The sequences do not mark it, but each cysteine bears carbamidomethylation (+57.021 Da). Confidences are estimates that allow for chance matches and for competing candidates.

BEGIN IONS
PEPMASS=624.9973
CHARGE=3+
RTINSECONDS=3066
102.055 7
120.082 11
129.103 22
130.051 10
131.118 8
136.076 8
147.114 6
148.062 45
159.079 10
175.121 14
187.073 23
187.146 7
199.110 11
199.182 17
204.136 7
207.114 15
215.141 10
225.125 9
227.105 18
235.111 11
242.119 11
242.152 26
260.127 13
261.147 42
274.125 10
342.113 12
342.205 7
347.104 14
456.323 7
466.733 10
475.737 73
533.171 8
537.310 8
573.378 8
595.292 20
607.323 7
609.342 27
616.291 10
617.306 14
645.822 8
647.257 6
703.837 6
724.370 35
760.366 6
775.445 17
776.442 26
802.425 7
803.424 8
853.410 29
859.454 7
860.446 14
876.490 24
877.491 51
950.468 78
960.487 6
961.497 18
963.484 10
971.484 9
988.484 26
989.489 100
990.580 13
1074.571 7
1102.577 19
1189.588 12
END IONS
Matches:
  IQLIDTPESSDINKDGK (probable)
PTMs: none
Chemical formula: C79H133N21O31
Share of listed intensity explained: 11%
Backbone bonds with an ion: 6 of 16
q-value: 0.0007
Observed mass: 1871.970 Da
Residues the ladder does not order: I1-Q2, L3-D5, P7-E8, S9-D15
Interpreted peaks: b2 = 242.152, y1-H2O = 129.103, y11 2+ = 595.292, y11 = 1189.588, y9 = 963.484, b2-NH3 = 225.125, y12 2+ = 645.822, y2 = 204.136, imm(E) = 102.055, y1 = 147.114

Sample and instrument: The digest was prepared with trypsin. Acquisition details: instrument Orbitrap Fusion Lumos, fragmentation HCD.